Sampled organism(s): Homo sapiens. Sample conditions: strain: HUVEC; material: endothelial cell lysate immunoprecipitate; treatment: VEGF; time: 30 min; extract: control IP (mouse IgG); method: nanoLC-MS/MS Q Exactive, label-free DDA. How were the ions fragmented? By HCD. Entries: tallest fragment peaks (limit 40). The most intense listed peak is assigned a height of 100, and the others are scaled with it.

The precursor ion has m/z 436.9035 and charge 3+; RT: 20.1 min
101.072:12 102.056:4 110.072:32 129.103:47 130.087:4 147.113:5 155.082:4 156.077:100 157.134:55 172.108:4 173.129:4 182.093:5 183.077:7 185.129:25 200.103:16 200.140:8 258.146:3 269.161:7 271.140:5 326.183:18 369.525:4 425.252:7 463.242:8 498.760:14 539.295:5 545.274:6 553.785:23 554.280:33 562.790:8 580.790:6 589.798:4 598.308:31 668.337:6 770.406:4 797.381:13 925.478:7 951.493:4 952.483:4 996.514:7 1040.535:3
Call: LAQAKEENVGLH (0.99)
Mods: none | Chemical formula: C56H93N17O19 | Error: +4.0 ppm | Matched intensity: 82% | Cleavages seen: 11 of 11 | Protein match: Tropomyosin alpha-4 chain (TPM4, P67936) | Residues: 224-235 | Species: Homo sapiens
Marked peaks:
101.072 12 imm Q
102.056 4 imm E
110.072 32 imm H
129.103 47 unassigned
130.087 4 unassigned
147.113 5 unassigned
155.082 4 unassigned
156.077 100 y1
157.134 55 a2
172.108 4 int. AQ-CO
173.129 4 unassigned
182.093 5 unassigned
183.077 7 unassigned
185.129 25 b2
200.103 16 int. AQ
200.140 8 int. AK
258.146 3 int. KE
269.161 7 y2
271.140 5 int. AQA
326.183 18 y3
369.525 4 unassigned
425.252 7 y4
463.242 8 y8 2+
498.760 14 y9 2+
539.295 5 y5
545.274 6 unassigned
553.785 23 y10-H2O 2+
554.280 33 y10-NH3 2+
562.790 8 y10 2+
580.790 6 unassigned
589.798 4 y11-NH3 2+
598.308 31 y11 2+
668.337 6 y6
770.406 4 b7
797.381 13 y7
925.478 7 y8
951.493 4 unassigned
952.483 4 unassigned
996.514 7 y9
1040.535 3 b10